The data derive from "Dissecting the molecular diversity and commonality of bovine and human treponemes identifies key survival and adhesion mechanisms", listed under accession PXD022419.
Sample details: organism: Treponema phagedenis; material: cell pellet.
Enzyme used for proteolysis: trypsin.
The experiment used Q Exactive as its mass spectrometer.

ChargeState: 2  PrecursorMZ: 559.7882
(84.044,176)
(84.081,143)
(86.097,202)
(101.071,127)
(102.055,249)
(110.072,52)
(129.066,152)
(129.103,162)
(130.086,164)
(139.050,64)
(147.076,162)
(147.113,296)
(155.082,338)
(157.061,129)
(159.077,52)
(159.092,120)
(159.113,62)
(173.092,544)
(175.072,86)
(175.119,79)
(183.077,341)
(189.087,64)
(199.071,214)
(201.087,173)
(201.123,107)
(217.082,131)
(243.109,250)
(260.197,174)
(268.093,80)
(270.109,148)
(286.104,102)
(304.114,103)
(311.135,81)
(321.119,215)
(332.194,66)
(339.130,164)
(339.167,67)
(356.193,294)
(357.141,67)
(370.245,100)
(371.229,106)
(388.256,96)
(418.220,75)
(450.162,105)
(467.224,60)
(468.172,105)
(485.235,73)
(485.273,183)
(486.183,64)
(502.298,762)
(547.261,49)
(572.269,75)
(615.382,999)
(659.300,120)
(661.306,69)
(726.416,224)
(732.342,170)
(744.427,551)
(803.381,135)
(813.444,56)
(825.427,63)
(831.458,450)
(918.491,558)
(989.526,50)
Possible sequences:
1. EASSEINQIK, probability 0.99
Modifications: none; Formula: C46H79N13O19; Calculated monoisotopic mass: 1117.5615 Da; Mass error: +0.3 ppm; Intensity explained: 77%; Order not shown by the fragments: none
Fragment assignments: 615.382: y5, 502.298: y4, 918.491: y8, 744.427: y6, 173.092: a2, 831.458: y7, 183.077: b2-H2O, 147.113: y1, 356.193: int(INQ), 243.109: int(NQ), 102.055: a1, 726.416: y6-H2O, 199.071: int(SE-H2O), 86.097: immonium L/I, 485.273: y4-NH3, 84.044: immonium E-H2O, 260.197: y2, 201.087: b2, 130.086: y1-NH3, 129.103: y1-H2O, 147.076: int(SS-CO), 270.109: b3-H2O, 84.081: immonium K-NH3, 217.082: int(SE), 157.061: int(SS-H2O), 101.071: immonium Q, 371.229: y3-NH3, 304.114: int(SSE), 286.104: int(SSE-H2O), 370.245: y3-H2O, 388.256: y3, 175.072: int(SS), 485.235: int(EINQ), 357.141: b4-H2O, 189.087: int(SE-CO), 486.183: b5-H2O, 813.444: y7-H2O, 159.077: int(AS), 989.526: y9